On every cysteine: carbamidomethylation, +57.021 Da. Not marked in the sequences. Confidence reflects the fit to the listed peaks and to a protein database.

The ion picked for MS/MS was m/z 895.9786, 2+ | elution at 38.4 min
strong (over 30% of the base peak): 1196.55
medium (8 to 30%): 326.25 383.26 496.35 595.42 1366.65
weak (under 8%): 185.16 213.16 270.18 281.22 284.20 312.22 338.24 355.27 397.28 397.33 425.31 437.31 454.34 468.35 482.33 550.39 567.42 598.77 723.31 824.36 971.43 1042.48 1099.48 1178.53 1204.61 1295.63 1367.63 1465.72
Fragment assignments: {"723.31": "y6+", "824.36": "y7+", "971.43": "y8+", "1042.48": "y9+", "1099.48": "y10+", "1196.55": "y11+", "598.77": "y11++", "1295.63": "y12+", "1366.65": "y13+", "1465.72": "y14+", "213.16": "b2+", "326.25": "b3+", "425.31": "b4+", "496.35": "b5+", "595.42": "b6+", "1178.53": "y11-H2O+", "185.16": "a2+", "468.35": "a5+", "567.42": "a6+", "270.18": "int(VAV)", "284.20": "int(LVA)", "383.26": "int(LVAV)", "397.28": "int(ILVA)"}
Likeliest peptide: VILVAVPGAFTPTCSMK (high, 99%)
Precursor error: -2.5 ppm
Bonds covered: 10 of 16
Residues whose order the peaks leave open: V1-I2, P12-K17

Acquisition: The sample derives from Actinidia chinensis. Recorded for this sample: material: extracellular vesicles from pollen; treatment: germinated pollen; medium: germination medium (10% sucrose, boric acid, calcium nitrate). The protease used was trypsin. Tandem mass spectra were obtained on TripleTOF 6600.